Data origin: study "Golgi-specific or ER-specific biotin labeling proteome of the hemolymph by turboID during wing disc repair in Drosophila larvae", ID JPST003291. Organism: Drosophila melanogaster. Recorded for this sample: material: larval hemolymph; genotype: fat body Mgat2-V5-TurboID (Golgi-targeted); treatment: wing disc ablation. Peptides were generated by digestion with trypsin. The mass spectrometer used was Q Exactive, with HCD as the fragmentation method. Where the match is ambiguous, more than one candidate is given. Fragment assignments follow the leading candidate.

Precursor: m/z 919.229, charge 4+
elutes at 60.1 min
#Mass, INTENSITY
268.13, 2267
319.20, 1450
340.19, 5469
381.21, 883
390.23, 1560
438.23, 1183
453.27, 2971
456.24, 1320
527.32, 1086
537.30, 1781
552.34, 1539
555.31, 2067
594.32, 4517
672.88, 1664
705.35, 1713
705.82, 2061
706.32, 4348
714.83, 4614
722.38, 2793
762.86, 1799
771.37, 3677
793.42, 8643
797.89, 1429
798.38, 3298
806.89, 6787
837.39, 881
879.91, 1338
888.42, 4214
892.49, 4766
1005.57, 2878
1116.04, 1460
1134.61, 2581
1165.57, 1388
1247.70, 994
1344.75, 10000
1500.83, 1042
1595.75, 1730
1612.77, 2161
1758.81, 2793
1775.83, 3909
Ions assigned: y3 at 319.20, y4 at 390.23, y5 at 537.30, y6 at 594.32, y7 at 722.38, y8 at 793.42, y9 at 892.49, y10 at 1005.57, y11 at 1134.61, y12 at 1247.70, y13 at 1344.75, y13²⁺ at 672.88, y15 at 1500.83, b7 at 837.39, b12²⁺ at 714.83, b13²⁺ at 771.37, b14 at 1612.77, b14²⁺ at 806.89, b15 at 1775.83, b15²⁺ at 888.42, b20²⁺ at 1116.04, b21²⁺ at 1165.57, y7-NH3 at 705.35, y9-NH3²⁺ at 438.23, b12-H2O²⁺ at 705.82, b13-NH3²⁺ at 762.86, b14-NH3 at 1595.75, b14-H2O²⁺ at 797.89, b14-NH3²⁺ at 798.38, b15-NH3 at 1758.81, b15-NH3²⁺ at 879.91, PLE internal at 340.19, PLEL internal at 453.27, PTSIG internal at 456.24, PLELV internal at 552.34, PTSIGV internal at 555.31
Candidates:
#1 QFSSHHLFLDTDLAYPTSIGVPLELVAQGFAATK | 99%
Chemical formula: C170H257N41O50
Monoisotopic mass: 3672.8828 Da
Bonds covered: 18 of 33
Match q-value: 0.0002
Precursor neutral mass: 3672.887 Da